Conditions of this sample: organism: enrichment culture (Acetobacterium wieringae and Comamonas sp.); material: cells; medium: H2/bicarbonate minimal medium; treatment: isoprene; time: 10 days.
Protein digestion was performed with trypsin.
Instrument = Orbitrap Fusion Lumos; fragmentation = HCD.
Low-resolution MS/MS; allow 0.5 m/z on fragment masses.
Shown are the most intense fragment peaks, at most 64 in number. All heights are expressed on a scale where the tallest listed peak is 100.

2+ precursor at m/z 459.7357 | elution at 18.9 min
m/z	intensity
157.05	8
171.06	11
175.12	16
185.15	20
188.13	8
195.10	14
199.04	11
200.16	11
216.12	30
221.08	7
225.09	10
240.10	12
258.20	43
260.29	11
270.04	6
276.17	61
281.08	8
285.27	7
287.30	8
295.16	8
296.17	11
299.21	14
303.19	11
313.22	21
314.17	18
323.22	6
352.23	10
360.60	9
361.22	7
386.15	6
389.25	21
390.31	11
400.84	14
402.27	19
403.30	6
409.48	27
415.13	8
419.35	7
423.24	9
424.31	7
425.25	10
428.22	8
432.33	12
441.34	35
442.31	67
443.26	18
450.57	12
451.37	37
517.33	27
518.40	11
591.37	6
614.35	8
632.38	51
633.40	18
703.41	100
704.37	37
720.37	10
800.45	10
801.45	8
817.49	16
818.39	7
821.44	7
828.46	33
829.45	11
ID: TNADDVKR
How sure: firm
PTMs: none; Share of listed intensity explained: 40%; Backbone bonds with an ion: 6 of 7; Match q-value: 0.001; Observed mass: 917.457 Da
Ion assignments: 157.05 y1-H2O; 175.12 y1; 188.13 a2; 199.04 b2-NH3; 216.12 b2; 270.04 b3-NH3; 285.27 y2-H2O; 287.30 b3; 303.19 y2; 352.23 y6(2+); 402.27 y3 or b4; 409.48 y7(2+); 517.33 y4; 518.40 y4 M+1; 614.35 y5-H2O; 632.38 y5; 633.40 y5 M+1; 703.41 y6; 704.37 y6 M+1; 800.45 y7-NH3; 817.49 y7; 818.39 y7 M+1